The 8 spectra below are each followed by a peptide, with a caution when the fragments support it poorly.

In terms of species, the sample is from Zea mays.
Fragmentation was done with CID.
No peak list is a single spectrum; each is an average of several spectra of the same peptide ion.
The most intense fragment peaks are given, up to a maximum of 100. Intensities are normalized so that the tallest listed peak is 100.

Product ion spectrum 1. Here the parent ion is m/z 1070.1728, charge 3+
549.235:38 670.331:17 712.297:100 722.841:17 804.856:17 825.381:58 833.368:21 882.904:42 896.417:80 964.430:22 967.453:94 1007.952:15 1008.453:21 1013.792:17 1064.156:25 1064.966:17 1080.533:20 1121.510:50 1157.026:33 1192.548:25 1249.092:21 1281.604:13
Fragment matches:
549.24 y(5)
712.30 y(6)
825.38 y(7)
896.42 y(8)
967.45 y(9)
1080.53 y(10)
1281.60 y(12)
722.84 y(13)++
670.33 b(6)
804.86 b(15)++
833.37 b(16)++
882.90 b(17)++
964.43 b(18)++
1007.95 b(19)++
1064.97 b(20)++
1121.51 b(21)++
1157.03 b(22)++
1192.55 b(23)++
1249.09 b(24)++
1064.16 p-H2O+++
1008.45 b(19)++ isotope
ID: AVLEQEC(cam)GASHPDTLGVYSNLAAIYDAMGR
Probability correct: 90%
Intensity explained: 98%

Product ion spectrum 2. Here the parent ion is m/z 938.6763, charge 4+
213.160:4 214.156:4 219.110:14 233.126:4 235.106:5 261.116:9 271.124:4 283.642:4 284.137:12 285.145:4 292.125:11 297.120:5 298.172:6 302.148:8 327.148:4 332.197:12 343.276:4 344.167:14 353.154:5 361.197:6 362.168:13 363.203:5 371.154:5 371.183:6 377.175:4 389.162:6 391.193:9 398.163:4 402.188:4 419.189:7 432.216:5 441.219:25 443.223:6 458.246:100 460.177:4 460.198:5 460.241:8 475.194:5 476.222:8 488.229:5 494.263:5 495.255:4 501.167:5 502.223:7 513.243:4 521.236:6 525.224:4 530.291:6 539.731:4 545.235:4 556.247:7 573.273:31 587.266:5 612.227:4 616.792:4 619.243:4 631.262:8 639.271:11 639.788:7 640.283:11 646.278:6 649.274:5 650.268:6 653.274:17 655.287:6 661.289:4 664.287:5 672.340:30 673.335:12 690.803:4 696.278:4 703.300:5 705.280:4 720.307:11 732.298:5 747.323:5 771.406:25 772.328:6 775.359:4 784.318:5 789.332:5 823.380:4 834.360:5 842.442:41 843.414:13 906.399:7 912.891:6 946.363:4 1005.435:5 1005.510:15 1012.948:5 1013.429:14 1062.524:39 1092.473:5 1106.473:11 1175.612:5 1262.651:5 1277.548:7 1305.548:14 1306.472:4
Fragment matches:
361.20 y(2)
458.25 y(3)
573.27 y(4)
672.34 y(5)
771.41 y(6)
842.44 y(7)
1005.51 y(8)
1062.52 y(9)
1175.61 y(10)
1262.65 y(11)
219.11 b(2)
332.20 b(3)
495.26 b(4)
344.17 y(2)-NH3
441.22 y(3)-NH3
556.25 y(4)-NH3
235.11 internal-YA
284.14 internal-PW
292.13 internal-GYA
362.17 internal-PYT
389.16 internal-TGTE
391.19 internal-GYAV
419.19 internal-PYTG
649.27 internal-PYTGTE
285.15 internal-PW isotope
673.34 y(5) isotope
ID: AFIYSGDHDM(ox)C(cam)VPYTGTEAWTASLGYAVVDPWR
Probability correct: 60%
Not ruled out: AFIYSGDHDMC(cam)VPYTGTEAW(ox)TASLGYAVVDPWR (confidence 30%)

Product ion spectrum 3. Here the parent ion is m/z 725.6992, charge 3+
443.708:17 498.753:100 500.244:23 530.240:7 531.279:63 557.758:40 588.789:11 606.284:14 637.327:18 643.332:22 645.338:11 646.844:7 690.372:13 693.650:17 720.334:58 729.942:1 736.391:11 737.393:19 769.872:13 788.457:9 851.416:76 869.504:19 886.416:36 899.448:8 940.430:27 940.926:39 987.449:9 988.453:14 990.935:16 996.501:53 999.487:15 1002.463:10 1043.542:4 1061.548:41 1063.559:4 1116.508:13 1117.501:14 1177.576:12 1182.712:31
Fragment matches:
637.33 y(5)
736.39 y(6)
851.42 y(7)
1061.55 y(9)
531.28 y(9)++
588.79 y(10)++
645.34 y(11)++
530.24 b(5)
886.42 b(9)
443.71 b(9)++
999.49 b(10)
500.24 b(10)++
557.76 b(11)++
606.28 b(12)++
720.33 b(14)++
769.87 b(15)++
1043.54 y(9)-H2O
ID: ASHPHAADVLDPLDVFDTVR
Probability correct: 90%
Intensity explained: 50%

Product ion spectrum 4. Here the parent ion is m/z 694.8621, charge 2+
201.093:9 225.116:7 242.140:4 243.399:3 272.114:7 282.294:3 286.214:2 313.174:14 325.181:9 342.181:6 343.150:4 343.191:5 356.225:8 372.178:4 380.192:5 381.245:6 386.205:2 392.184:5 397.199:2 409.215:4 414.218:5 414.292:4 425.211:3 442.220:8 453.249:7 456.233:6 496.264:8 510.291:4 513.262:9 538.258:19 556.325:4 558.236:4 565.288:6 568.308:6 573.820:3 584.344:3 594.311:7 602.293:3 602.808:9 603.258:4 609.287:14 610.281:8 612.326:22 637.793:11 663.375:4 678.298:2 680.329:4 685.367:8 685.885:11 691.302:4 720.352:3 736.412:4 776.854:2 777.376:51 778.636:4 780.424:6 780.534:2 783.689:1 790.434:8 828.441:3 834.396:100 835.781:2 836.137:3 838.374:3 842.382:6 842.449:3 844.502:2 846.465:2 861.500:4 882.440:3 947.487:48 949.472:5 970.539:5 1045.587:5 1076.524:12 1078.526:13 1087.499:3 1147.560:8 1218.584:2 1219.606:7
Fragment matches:
409.22 y(3)
538.26 y(4)
609.29 y(5)
680.33 y(6)
777.38 y(7)
834.40 y(8)
947.49 y(9)
1076.52 y(10)
1147.56 y(11)
1218.58 y(12)
242.14 b(3)
442.22 b(5)
612.33 b(7)
780.42 b(9)
392.18 y(3)-NH3
380.19 y(7)-H2O++
565.29 y(11)-H2O++
594.31 b(7)-H2O
397.20 internal-ELGP
610.28 y(5) isotope
ID: AVAAELGPAAEYAR
Probability correct: 99%
Intensity explained: 52%

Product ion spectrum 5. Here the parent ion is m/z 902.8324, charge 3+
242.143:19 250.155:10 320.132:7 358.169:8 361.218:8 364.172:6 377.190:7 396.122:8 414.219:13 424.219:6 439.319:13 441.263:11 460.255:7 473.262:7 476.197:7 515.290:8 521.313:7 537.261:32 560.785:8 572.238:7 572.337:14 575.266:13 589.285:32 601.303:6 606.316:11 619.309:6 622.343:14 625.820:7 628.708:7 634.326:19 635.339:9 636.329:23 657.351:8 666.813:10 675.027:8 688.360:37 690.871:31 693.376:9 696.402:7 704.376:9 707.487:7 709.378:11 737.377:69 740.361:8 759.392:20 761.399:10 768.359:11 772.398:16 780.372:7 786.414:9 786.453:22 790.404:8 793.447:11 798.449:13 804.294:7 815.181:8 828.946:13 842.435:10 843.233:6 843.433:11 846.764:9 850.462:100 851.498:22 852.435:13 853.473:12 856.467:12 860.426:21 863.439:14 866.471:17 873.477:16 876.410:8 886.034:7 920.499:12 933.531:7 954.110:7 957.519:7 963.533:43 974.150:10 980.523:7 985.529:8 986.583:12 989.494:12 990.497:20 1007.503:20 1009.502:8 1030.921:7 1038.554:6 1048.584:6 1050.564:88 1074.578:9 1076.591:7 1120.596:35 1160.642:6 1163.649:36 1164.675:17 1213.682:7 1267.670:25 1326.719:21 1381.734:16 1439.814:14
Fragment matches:
537.26 y(5)
636.33 y(6)
737.38 y(7)
850.46 y(8)
963.53 y(9)
1050.56 y(10)
1163.65 y(11)
1326.72 y(12)
1439.81 y(13)
242.14 b(3)
589.29 b(6)
688.36 b(7)
759.39 b(8)
860.43 b(9)
1007.50 b(10)
1120.60 b(11)
1267.67 b(12)
572.34 y(6)-CH4SO
619.31 y(6)-NH3
786.45 y(8)-CH4SO
473.26 y(9)-H2O++
986.58 y(10)-CH4SO
424.22 b(5)-H2O
842.44 b(9)-H2O
989.49 b(10)-H2O
ID: AGIAEFVATFLFLYISILTVM(ox)GVSK
Probability correct: 95%
Intensity explained: 49%; Protein: Aquaporin PIP1-5 (PIP1-5, Q9AR14)

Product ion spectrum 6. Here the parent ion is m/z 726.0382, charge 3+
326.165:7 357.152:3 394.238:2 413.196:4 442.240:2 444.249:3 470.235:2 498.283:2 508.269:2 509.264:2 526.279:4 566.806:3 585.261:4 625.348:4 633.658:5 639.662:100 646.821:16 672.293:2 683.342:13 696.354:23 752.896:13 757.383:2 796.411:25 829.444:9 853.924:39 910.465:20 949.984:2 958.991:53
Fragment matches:
444.25 y(4)
566.81 y(10)++
646.82 y(11)++
696.35 y(12)++
752.90 y(13)++
796.41 y(14)++
853.92 y(15)++
910.47 y(16)++
958.99 y(17)++
639.66 y(17)+++
683.34 y(18)+++
357.15 b(4)
470.24 b(5)
585.26 b(6)
672.29 b(7)
949.98 y(17)-H2O++
442.24 a(5)
326.17 internal-PLD
413.20 internal-PLDS
526.28 internal-PLDSL
625.35 internal-PLDSLV
ID: AGMPLDSLVC(cam)NAAIYRPTAR
Probability correct: 90%
Intensity explained: 93%

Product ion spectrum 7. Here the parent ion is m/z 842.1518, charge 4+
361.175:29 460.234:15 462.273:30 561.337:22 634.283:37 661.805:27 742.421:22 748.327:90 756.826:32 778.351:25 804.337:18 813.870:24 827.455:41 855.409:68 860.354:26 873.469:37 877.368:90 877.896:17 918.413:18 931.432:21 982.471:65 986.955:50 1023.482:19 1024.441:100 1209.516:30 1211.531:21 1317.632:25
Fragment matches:
361.18 y(3)
634.28 y(5)
748.33 y(6)
877.37 y(7)
1024.44 y(8)
1209.52 y(10)
661.81 y(11)++
986.96 b(19)++
860.35 y(7)-NH3
1317.63 b(13)-H2O
ID: AIYIVSDGTGWTAEHSVNAALGQFENC(cam)LADR
Probability correct: 90%
Intensity explained: 50%; Protein: Pyruvate, phosphate dikinase regulatory protein, chloroplastic (PDRP1, Q195N6)

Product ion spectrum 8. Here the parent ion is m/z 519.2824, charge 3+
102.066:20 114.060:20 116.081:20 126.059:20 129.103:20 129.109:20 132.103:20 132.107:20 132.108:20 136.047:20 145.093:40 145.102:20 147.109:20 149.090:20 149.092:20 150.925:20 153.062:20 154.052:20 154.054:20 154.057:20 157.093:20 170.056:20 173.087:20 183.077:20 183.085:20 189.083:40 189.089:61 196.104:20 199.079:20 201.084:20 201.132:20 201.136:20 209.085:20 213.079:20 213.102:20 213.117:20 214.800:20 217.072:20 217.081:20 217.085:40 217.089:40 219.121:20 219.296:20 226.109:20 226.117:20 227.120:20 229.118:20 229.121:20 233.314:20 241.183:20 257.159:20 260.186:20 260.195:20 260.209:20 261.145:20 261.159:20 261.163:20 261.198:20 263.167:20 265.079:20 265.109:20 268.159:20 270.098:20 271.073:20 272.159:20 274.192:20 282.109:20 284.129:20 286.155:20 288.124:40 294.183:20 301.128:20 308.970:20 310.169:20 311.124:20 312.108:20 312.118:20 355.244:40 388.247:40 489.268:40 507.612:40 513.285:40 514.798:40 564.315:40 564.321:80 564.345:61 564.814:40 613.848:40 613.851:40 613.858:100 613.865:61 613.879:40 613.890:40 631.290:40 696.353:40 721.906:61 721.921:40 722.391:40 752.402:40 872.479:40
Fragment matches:
147.11 y(1)
260.20 y(2)
872.48 y(8)
514.80 y(9)++
564.32 y(10)++
613.86 y(11)++
721.91 y(13)++
201.08 b(2)
129.10 y(1)-H2O
183.08 b(2)-H2O
312.12 b(3)-H2O
696.35 b(13)-H2O++
173.09 a(2)
513.29 p-H2O+++
564.81 y(10)++ isotope
ID: (ac)-ASEVVRPSDAELLK
Probability correct: 99%
Intensity explained: 21%